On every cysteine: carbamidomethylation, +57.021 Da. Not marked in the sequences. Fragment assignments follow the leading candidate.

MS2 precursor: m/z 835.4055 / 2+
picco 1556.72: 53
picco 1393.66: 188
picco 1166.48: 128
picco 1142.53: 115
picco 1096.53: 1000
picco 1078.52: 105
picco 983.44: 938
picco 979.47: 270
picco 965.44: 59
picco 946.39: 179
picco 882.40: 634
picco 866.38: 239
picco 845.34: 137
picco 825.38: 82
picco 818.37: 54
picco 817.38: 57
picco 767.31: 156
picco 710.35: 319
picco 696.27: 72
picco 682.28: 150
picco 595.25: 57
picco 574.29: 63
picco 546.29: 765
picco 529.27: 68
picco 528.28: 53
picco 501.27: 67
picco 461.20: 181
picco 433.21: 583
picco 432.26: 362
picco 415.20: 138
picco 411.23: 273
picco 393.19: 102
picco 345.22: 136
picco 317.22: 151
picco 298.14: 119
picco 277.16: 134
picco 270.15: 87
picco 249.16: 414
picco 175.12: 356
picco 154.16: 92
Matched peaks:
m/z 175.12: y1+
m/z 249.16: a2+
m/z 277.16: b2+
m/z 298.14: int. N[-17.0265]SI
m/z 411.23: int. N[-17.0265]SIL
m/z 432.26: y4+
m/z 433.21: a4+
m/z 461.20: b4+
m/z 529.27: y5-H2O+
m/z 546.29: a5+
m/z 574.29: b5+
m/z 710.35: y6+
m/z 825.38: y7+
m/z 882.40: y8+
m/z 965.44: y9-H2O+
m/z 983.44: y9+
m/z 1078.52: y10-H2O+
m/z 1096.53: y10+
m/z 1393.66: y13+
m/z 1556.72: y14+
Putative peptide: LYN[-17.0265]SILTGDYDSAVR
Match probability: 0.75
Competing matches: something unlisted (confidence 0.25)
Observed mass: 1668.796 Da

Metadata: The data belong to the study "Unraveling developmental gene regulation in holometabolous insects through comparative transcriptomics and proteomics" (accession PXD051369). Organism(s): Bombyx mori. Experimental condition: material: whole animal; time: egg, freshly laid (white); stage: egg. Protease for the digest: trypsin. How were the spectra acquired? On Orbitrap Exploris 480, using HCD.